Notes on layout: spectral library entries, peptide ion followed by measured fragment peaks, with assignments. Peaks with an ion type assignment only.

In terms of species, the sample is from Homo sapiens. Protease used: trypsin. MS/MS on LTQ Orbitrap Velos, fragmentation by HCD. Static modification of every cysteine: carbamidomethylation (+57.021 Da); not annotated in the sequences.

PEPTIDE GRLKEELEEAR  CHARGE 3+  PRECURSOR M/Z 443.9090
102.0552 / 7665 (immonium E),
112.0868 / 1289 (immonium R-NH3),
158.0921 / 2103 (y1-NH3+),
175.1186 / 7128 (y1+),
197.1029 / 1844 (b2-NH3+),
214.1292 / 2942 (b2+),
215.1385 / 2262 (internal EL-CO),
225.1229 / 1116 (internal EL-H2O),
243.1336 / 1452 (internal EL),
246.1555 / 6171 (y2+),
327.2140 / 1514 (b3+),
375.1972 / 5195 (y3+),
455.3082 / 2829 (b4+),
486.2284 / 1506 (y4-H2O+),
504.2400 / 9999 (y4+),
584.3486 / 1838 (b5+),
617.3229 / 5546 (y5+),
713.3872 / 2395 (b6+),
746.3674 / 2312 (y6+)
Estimated confidence: 99%